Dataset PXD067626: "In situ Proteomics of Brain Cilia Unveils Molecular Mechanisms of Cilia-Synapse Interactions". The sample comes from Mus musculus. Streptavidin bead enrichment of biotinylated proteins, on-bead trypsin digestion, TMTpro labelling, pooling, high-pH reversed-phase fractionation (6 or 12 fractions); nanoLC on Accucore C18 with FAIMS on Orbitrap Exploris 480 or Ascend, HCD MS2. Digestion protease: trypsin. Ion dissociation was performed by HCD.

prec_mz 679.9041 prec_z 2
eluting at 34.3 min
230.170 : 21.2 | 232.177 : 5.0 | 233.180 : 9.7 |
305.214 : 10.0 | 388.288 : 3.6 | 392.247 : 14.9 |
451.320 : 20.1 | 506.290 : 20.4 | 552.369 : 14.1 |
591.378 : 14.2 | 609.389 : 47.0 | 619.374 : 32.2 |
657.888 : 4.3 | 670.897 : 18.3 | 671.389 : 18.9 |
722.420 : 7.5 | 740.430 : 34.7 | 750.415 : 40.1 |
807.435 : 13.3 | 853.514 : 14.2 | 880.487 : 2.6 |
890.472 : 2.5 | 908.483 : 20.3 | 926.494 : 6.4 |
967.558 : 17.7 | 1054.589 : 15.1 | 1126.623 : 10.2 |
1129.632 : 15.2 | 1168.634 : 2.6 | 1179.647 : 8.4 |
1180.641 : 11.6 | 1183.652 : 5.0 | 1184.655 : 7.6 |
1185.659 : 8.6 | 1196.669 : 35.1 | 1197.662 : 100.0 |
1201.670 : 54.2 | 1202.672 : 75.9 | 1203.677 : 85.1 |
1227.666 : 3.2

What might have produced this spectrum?
[TMTpro]-SNLMGTK[TMTpro]
ID confidence: very strong

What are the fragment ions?
m/z 305.214: cleaved tag
m/z 392.247: b1
m/z 451.320: y1
m/z 506.290: b2
m/z 552.369: y2
m/z 591.378: a3
m/z 609.389: y3
m/z 619.374: b3
m/z 670.897: p-H2O++
m/z 671.389: p-NH3++
m/z 722.420: y4-H2O
m/z 740.430: y4
m/z 750.415: b4
m/z 807.435: b5
m/z 853.514: y5
m/z 880.487: a6
m/z 890.472: b6-H2O
m/z 908.483: b6
m/z 967.558: y6

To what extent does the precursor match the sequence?
theoretical_mz=679.9015; error=+3.8 ppm.

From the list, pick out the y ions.
y1, y2, y3, y4, y5 and y6.

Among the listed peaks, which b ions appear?
b1, b2, b3, b4, b5 and b6.